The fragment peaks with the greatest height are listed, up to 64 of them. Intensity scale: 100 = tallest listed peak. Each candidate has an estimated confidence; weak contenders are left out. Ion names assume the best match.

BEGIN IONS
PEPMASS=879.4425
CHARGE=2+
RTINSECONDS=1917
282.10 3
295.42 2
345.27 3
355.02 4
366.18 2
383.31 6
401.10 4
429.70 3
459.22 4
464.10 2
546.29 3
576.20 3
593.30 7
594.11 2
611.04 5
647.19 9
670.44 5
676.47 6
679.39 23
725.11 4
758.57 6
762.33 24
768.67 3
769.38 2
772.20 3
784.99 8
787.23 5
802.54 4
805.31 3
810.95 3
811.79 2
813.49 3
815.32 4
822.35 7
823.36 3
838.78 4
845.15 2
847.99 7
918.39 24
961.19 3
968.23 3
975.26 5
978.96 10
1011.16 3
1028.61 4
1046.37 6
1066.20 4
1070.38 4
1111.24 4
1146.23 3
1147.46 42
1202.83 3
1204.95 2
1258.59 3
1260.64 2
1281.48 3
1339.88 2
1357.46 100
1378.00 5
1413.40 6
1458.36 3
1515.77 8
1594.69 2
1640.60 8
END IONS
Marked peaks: 345.27 [y3], 459.22 [y4], 546.29 [y5], 647.19 [y6], 762.33 [y7], 918.39 [y9], 1046.37 [y10], 1147.46 [y11], 1260.64 [y12], 1357.46 [y13], 679.39 [y13++], 1515.77 [y15], 815.32 [y16++], 401.10 [b4], 611.04 [b6], 1111.24 [b11], 1413.40 [b14], 282.10 [b3-H2O], 593.30 [b6-H2O], 822.35 [b8-H2O], 1281.48 [b13-H2O], 1594.69 [b16-NH3]
Sequence: (cam)-ANGTPITQGVDTSNPTK (65%); alternatively anything else (35%)
Neutral mass: 1756.870 Da

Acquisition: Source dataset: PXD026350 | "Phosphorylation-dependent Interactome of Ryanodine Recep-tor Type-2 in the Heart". Sampled organism(s): Mus musculus. Recorded for this sample: material: heart ventricle lysate. Peptides were generated by digestion with trypsin. Spectra were acquired by CID fragmentation; the instrument was LTQ Orbitrap Discovery. Fragment m/z values are accurate only to about 0.5.